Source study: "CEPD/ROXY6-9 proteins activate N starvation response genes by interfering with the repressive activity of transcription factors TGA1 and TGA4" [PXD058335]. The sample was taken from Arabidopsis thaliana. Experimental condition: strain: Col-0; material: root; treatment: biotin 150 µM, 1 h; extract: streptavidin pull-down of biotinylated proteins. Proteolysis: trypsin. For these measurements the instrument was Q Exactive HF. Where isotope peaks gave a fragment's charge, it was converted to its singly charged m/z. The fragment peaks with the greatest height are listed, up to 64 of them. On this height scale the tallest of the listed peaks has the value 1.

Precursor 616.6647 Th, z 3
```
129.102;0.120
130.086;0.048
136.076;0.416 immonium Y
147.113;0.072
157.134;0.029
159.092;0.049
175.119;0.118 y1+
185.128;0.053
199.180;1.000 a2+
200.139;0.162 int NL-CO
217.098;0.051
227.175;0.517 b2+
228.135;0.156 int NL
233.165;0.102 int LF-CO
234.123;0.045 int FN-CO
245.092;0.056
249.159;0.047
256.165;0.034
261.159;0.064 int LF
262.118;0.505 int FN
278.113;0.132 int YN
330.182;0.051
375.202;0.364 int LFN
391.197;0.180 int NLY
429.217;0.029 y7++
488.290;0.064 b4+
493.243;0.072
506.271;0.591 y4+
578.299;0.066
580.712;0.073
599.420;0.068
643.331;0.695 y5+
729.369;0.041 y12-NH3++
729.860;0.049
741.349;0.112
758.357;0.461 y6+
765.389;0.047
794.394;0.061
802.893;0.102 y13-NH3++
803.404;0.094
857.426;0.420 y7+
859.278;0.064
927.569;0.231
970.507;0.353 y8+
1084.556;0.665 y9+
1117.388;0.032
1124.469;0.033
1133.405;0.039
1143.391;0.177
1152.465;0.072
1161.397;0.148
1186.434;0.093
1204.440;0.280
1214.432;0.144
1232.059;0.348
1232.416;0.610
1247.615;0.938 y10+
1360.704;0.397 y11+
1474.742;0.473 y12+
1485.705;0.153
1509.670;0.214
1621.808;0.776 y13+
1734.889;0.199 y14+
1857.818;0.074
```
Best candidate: ILFNLYNLVDHPYAR
Confidence in the match: 99%
Formula: C88H130N22O22
Calculated mass: 1846.9730 Da
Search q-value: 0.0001